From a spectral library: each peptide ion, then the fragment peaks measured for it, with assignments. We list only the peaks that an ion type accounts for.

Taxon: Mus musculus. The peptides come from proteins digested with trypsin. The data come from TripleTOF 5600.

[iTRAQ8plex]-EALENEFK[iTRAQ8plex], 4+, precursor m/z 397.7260
102.06 (16) <imm(E)>
305.21 (18) <tag ion>
434.26 (81) <b1>
451.32 (100) <y1>
477.30 (12) <a2>
487.28 (5) <b2-H2O>
505.29 (51) <b2>
598.38 (8) <y2>
618.38 (19) <b3>
747.41 (15) <b4>
Chance of being right: 0.99

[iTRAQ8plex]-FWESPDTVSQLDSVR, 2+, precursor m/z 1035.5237
158.09 (15) <y1-NH3>
175.12 (26) <y1>
361.22 (73) <y3>
424.28 (24) <a1>
452.28 (100) <b1>
476.25 (14) <y4>
767.42 (41) <b3>
804.42 (17) <y7>
836.42 (12) <b4-H2O>
854.43 (31) <b4>
1004.53 (32) <y9>
1026.52 (23) <precursor-H2O^2>
1066.50 (21) <b6>
1216.60 (43) <y11>
1285.65 (14) <y12-H2O>
1303.65 (29) <y12>
1432.70 (35) <y13>
Chance of being right: 0.99

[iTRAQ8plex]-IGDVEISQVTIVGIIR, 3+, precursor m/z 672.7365
158.09 (7) <y1-NH3>
175.12 (23) <y1>
183.11 (9) <int(IS-H2O)>
187.14 (10) <int(TI-CO)>
201.12 (9) <int(IS)>
215.14 (5) <int(TI)>
270.18 (5) <int(IVG)>
271.18 (12) <y2-NH3>
305.21 (11) <tag ion>
371.23 (7) <int(TIVG)>
418.29 (34) <b1>
441.28 (4) <y4-NH3>
458.31 (21) <y4>
475.32 (5) <b2>
557.38 (29) <y5>
590.34 (55) <b3>
670.45 (15) <y6>
689.41 (39) <b4>
771.50 (66) <y7>
790.45 (8) <a5>
818.46 (100) <b5>
870.57 (28) <y8>
931.54 (15) <b6>
980.61 (5) <y9-H2O>
998.64 (13) <y9>
1000.57 (6) <b7-H2O>
1068.66 (5) <y10-NH3>
1085.67 (11) <y10>
1198.75 (6) <y11>
Chance of being right: 0.99

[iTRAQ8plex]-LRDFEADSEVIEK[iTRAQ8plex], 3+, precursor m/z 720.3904
418.30 (21) <b1>
451.32 (85) <y1>
562.35 (48) <y2-H2O>
574.39 (31) <b2>
576.30 (100) <b7^2>
580.35 (90) <y2>
672.39 (28) <b3-NH3>
684.35 (31) <b9^2>
689.41 (28) <b3>
693.45 (33) <y3>
733.86 (29) <b10^2>
792.50 (21) <y4>
965.53 (46) <b5>
1036.58 (23) <b6>
1220.61 (26) <b8-H2O>
1238.63 (54) <b8>
1349.65 (55) <b9-H2O>
1367.66 (90) <b9>
1466.73 (33) <b10>
Chance of being right: 0.99

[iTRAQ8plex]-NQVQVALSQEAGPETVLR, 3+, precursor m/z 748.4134
158.10 (14) <y1-NH3>
175.12 (74) <y1>
305.21 (19) <tag ion>
345.14 (15) <int(SQE)>
419.26 (45) <b1>
488.32 (21) <y4>
547.31 (85) <b2>
646.39 (18) <b3>
714.41 (17) <y6>
771.44 (80) <y7>
774.44 (100) <b4>
842.48 (50) <y8>
873.51 (30) <b5>
944.55 (51) <b6>
971.52 (33) <y9>
1057.63 (15) <b7>
1082.55 (16) <y10-NH3>
1099.57 (24) <y10>
1186.60 (24) <y11>
Chance of being right: 0.99